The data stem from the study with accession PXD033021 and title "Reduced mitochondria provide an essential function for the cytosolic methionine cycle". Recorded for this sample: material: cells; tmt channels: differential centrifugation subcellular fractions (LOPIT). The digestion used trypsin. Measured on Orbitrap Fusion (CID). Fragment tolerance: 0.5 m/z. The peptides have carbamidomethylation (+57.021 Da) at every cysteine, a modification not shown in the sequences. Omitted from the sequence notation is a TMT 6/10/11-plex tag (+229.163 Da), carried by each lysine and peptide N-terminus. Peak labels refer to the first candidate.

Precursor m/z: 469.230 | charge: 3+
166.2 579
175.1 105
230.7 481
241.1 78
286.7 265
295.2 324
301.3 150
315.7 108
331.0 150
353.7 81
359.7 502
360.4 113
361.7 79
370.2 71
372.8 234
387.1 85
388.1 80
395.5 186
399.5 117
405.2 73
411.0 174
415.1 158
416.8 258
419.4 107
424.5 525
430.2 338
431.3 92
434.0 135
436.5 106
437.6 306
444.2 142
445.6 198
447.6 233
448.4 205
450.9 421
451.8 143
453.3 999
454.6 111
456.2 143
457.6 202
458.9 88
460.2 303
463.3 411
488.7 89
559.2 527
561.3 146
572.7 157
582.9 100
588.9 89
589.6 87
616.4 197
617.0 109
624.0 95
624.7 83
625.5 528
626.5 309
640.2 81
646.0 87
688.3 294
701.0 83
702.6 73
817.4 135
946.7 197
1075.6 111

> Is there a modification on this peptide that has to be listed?
No reportable modification.

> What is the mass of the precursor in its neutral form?
By the relation M = (m/z − 1.00728) × 3, M is 1404.668 Da.

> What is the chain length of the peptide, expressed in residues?
9 residues long.

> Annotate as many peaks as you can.
- 295.2: y4++
- 331.0: y5++ +A
- 395.5: y6++ +E
- 460.2: y7++ +E
- 488.7: b2 +EE
- 946.7: b6
- 1075.6: b7 +E
- 589.6: y4 or a3

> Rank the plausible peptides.
EEEEAEERR, probability 0.90

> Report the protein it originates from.
tryptophan--tRNA ligase (PAPYR_5765, A0ABQ8UH60), residues 1357 to 1365.

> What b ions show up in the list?
b2, b6 and b7.

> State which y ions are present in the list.
y4, y5, y6 and y7.